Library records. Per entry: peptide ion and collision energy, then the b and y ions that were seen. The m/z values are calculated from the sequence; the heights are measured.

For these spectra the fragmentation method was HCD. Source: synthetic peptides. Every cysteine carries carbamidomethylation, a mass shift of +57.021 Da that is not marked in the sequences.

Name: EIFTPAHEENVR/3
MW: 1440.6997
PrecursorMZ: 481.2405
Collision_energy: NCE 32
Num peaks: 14
175.119 118 y1
243.134 42 b2
274.187 11 y2
388.230 46 y3
392.191 579 y6(2+)
427.709 198 y7(2+)
476.236 999 y8(2+)
517.273 106 y4
526.760 256 y9(2+)
600.294 51 y10(2+)
646.315 281 y5
783.374 200 y6
854.411 146 y7
951.464 180 y8

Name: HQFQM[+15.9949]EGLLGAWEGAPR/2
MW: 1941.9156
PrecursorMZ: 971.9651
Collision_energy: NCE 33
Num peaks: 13
175.119 383 y1
266.125 999 b2
272.172 95 y2
400.230 356 y4
413.193 108 b3
541.252 122 b4
715.352 150 y6
843.411 508 y8
956.495 364 y9
1069.579 115 y10
1126.600 518 y11
1157.541 94 b10
1255.643 180 y12

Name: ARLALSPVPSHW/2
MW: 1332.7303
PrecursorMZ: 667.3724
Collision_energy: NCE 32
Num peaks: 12
205.097 164 y1
342.156 435 y2
355.221 74 b7(2+)
429.188 83 y3
525.351 59 b5
526.241 476 y4
565.327 108 b11(2+)
612.383 141 b6
709.436 33 b7
722.362 35 y6
808.504 999 b8
992.589 443 b10

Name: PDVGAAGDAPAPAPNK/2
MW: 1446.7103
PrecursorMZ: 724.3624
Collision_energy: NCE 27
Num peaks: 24
147.113 96 y1
213.087 821 b2
312.155 579 b3
358.208 783 y3
369.177 168 b4
440.214 389 b5
511.251 470 b6
526.298 639 y5
568.273 87 b7
597.336 67 y6
618.323 194 y14(2+)
683.299 282 b8
694.388 572 y7
754.337 245 b9
765.425 383 y8
880.452 227 y9
922.427 305 b11
937.474 999 y10
1008.511 642 y11
1079.548 204 y12
1090.516 300 b13
1136.569 578 y13
1235.638 284 y14
1350.665 97 y15

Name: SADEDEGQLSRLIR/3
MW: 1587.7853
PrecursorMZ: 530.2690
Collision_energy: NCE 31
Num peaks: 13
159.076 197 b2
175.119 91 y1
274.103 84 b3
288.203 13 y2
322.714 12 y5(2+)
379.256 23 y6(2+)
443.285 10 y7(2+)
471.796 115 y8(2+)
536.317 215 y9(2+)
593.831 326 y10(2+)
658.352 312 y11(2+)
715.865 999 y12(2+)
751.384 107 y13(2+)

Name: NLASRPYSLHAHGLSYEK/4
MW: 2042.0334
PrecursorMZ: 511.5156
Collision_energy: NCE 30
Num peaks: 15
147.113 108 y1
228.134 76 b2
276.155 14 y2
417.211 80 y7(2+)
452.730 29 y8(2+)
521.259 63 y9(2+)
526.251 27 y4
582.297 245 y15(3+)
605.976 999 y16(3+)
621.317 19 y11(2+)
639.335 19 y5
643.671 129 y17(3+)
696.356 93 y6
833.415 70 y7
904.452 31 y8

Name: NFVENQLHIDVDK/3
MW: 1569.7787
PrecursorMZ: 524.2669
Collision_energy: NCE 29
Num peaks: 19
147.113 213 y1
262.119 301 b2
262.140 91 y2
363.693 40 y6(2+)
420.235 51 y7(2+)
476.235 217 y4
484.264 36 y8(2+)
541.285 474 y9(2+)
589.319 169 y5
605.796 888 b10(2+)
605.807 888 y10(2+)
655.330 999 b11(2+)
655.341 999 y11(2+)
726.378 363 y6
728.875 83 y12(2+)
839.462 165 y7
967.521 46 y8
1081.564 105 y9
1210.606 22 y10

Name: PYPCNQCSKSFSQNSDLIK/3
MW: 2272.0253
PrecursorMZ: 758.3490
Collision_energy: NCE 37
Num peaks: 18
147.113 999 y1
260.197 545 y2
261.123 950 b2
373.281 339 y3
488.308 154 y4
575.340 231 y5
689.383 265 y6
757.369 71 y13(2+)
817.441 121 y7
878.420 123 y15(2+)
904.473 458 y8
958.435 107 y16(2+)
1006.962 142 y17(2+)
1051.542 275 y9
1138.574 475 y10
1266.669 115 y11
1353.701 108 y12
1513.732 126 y13

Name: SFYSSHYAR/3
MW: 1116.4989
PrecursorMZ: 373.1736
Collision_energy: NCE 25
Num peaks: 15
175.119 51 y1
235.108 117 b2
246.156 72 y2
273.643 267 y4(2+)
317.159 311 y5(2+)
360.675 540 y6(2+)
398.171 6 b3
409.219 275 y3
442.206 999 y7(2+)
515.741 71 y8(2+)
546.278 150 y4
633.310 267 y5
709.294 7 b6
720.342 291 y6
883.406 13 y7

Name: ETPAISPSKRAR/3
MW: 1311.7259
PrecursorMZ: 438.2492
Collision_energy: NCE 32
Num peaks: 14
175.119 60 y1
231.098 41 b2
246.156 13 y2
265.680 5 y4(2+)
357.722 159 y6(2+)
401.238 444 y7(2+)
457.780 635 y8(2+)
493.299 999 y9(2+)
541.825 939 y10(2+)
617.384 11 y5
714.437 70 y6
801.469 54 y7
914.553 14 y8
985.590 7 y9

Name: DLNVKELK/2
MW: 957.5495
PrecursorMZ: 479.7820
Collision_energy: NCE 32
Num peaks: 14
147.113 400 y1
229.118 406 b2
260.197 592 y2
343.161 458 b3
365.727 335 y6(2+)
389.239 197 y3
422.269 266 y7(2+)
442.230 166 b4
517.334 505 y4
570.325 27 b5
616.403 496 y5
699.367 320 b6
730.446 999 y6
812.451 98 b7